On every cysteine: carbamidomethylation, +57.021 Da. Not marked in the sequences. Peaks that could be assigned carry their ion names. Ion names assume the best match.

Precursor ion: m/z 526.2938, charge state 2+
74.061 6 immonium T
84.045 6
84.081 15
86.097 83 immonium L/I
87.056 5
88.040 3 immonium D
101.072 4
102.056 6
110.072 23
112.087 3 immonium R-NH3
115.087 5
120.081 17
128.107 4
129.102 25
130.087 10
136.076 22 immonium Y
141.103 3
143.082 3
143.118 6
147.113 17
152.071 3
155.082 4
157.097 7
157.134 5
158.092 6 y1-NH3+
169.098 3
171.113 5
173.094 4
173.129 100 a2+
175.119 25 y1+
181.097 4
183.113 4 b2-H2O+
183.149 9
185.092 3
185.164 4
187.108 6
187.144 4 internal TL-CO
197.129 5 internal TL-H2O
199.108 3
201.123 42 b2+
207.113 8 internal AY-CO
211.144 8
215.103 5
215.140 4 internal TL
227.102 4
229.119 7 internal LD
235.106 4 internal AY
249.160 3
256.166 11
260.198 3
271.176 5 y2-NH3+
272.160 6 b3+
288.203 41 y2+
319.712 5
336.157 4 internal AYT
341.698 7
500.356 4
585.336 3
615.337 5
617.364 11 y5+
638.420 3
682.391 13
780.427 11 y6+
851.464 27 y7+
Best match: SIAYTLDLR, probability 99%
Molecular formula: C47H78N12O15
Calculated mass: 1050.5710 Da
Mass error: +2.0 ppm
Backbone bonds with an ion: 5 of 8
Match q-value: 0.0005
From protein: Aggrecan core protein (CELE_T23E7.2, H2KZS2)
Position in protein: 935-943
Measured neutral mass: 1050.573 Da
Order not shown by the fragments: S1-I2, T5-D7

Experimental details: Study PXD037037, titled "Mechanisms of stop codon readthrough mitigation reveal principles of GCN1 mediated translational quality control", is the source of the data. Species in the dataset: Caenorhabditis elegans and Homo sapiens. Enzyme: trypsin. Spectra were recorded on Q Exactive HF using HCD fragmentation.